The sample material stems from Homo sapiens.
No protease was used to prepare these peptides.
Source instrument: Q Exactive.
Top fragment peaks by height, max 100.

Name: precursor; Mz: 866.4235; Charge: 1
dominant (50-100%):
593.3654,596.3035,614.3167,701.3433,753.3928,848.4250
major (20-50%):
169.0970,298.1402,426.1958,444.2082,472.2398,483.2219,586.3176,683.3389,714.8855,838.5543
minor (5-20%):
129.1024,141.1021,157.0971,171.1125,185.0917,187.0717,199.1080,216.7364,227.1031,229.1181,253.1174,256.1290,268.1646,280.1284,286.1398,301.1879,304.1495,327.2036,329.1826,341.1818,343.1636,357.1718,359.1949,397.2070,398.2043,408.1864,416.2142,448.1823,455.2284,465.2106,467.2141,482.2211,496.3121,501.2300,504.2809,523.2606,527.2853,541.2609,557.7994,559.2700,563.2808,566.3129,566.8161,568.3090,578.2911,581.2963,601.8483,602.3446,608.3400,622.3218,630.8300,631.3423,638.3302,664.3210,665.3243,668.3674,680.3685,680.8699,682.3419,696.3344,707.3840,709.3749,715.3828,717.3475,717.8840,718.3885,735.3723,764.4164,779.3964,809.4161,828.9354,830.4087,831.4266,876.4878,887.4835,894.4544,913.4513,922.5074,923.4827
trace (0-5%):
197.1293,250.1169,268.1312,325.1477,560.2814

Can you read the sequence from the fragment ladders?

The precursor ion at m/z 866.4235 carries charge 1+, so its neutral mass is 865.416 Da.

y series, read from the C-terminus, starting from water plus a proton (19.018):
y2 253.1174: +234.0996 = perhaps A + Y, or F + S, or H + P (order unknown)
y 581.2963: +328.1789 = a gap of unknown composition
y 682.3419: +101.0456 = T
y 779.3964: +97.0545 = P
Last y -> MH+ (whole peptide): 87.03 = S

The b-ion series, read from the N-terminus, with a start of 1.007 (one proton):
b2 185.0917: +184.0844 = perhaps P + S (order unknown)
b3 286.1398: +101.0481 = T
b4 343.1636: +57.0238 = G
b5 444.2082: +101.0446 = T
b6 501.2300: +57.0218 = G
b7 614.3167: +113.0867 = L/I
b8 701.3433: +87.0266 = S
The last b ion falls 147.07 short of MH+ minus water, which corresponds to F

Sequence matched: SPTGTGLSF (theoretical mass 865.418 Da). The masses do not tell L from I, so that choice is not read from the ladders.

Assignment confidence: 99%
Ion assignments: 253.1174 (y(2)), 581.2963 (y(6)), 682.3419 (y(7)), 779.3964 (y(8)), 185.0917 (b(2)), 286.1398 (b(3)), 343.1636 (b(4)), 444.2082 (b(5)), 501.2300 (b(6)), 614.3167 (b(7)), 701.3433 (b(8)), 563.2808 (y(6)-H2O), 664.3210 (y(7)-H2O), 325.1477 (b(4)-H2O), 426.1958 (b(5)-H2O), 483.2219 (b(6)-H2O), 596.3035 (b(7)-H2O), 683.3389 (b(8)-H2O), 157.0971 (a(2)), 416.2142 (a(5)), 586.3176 (a(7)), 848.4250 (precursor-H2O), 256.1290 (int PTG), 329.1826 (int GTGL), 359.1949 (int TGLS), 527.2853 (int PTGTGL)